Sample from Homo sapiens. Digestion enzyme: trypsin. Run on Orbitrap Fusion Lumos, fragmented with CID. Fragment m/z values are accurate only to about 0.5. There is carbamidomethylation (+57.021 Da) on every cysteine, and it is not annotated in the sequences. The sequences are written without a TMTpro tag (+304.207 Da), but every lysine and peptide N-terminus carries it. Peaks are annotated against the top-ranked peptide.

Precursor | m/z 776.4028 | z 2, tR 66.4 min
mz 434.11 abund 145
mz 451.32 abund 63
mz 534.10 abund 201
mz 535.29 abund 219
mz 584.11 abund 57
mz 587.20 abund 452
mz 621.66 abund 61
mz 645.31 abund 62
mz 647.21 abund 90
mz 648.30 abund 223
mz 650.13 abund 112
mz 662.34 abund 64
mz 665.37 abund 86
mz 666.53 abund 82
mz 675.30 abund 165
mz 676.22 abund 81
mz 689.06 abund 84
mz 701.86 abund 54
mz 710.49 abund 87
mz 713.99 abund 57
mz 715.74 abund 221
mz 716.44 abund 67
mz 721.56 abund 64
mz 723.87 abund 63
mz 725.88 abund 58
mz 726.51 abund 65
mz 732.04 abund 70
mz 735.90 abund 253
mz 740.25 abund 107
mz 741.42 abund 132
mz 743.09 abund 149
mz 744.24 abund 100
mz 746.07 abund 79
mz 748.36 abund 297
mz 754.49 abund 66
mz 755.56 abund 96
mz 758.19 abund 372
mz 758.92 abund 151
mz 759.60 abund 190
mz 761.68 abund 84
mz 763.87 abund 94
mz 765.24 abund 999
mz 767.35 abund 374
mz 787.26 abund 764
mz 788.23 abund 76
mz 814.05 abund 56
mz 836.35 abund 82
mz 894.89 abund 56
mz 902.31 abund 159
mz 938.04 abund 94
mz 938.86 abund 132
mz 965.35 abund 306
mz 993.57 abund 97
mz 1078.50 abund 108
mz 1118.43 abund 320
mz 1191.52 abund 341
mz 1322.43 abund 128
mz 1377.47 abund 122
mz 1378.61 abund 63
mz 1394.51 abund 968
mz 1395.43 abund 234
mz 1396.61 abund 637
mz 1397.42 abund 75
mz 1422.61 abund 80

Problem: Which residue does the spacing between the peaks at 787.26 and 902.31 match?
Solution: A residue mass of 115.03, that of aspartate (D), matches the observed gap of 115.05.

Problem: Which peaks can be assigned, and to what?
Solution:
ion	m/z
b1	434.11
y4	587.20
b3	650.13
y5	716.44
b4	765.24
p-H2O^2	767.35
y6	787.26
y6 M+1	788.23
b5	836.35
y7	902.31
b6	965.35
b7	1078.50
y9	1118.43
b8	1191.52
b9	1377.47
b9 M+1	1378.61

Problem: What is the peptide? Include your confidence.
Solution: ESEDAELLWR (confident)

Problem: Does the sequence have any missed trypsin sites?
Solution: None present.

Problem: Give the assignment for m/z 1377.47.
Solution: The peak at m/z 1377.47 comes from b9, that is, the first 9 residues (ESEDAELLW), charge 1+.

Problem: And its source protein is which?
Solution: Regulator of microtubule dynamics protein 1 (RMDN1, Q96DB5), residues 111 to 120.

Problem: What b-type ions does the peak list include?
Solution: b1, b3, b4, b5, b6, b7, b8 and b9.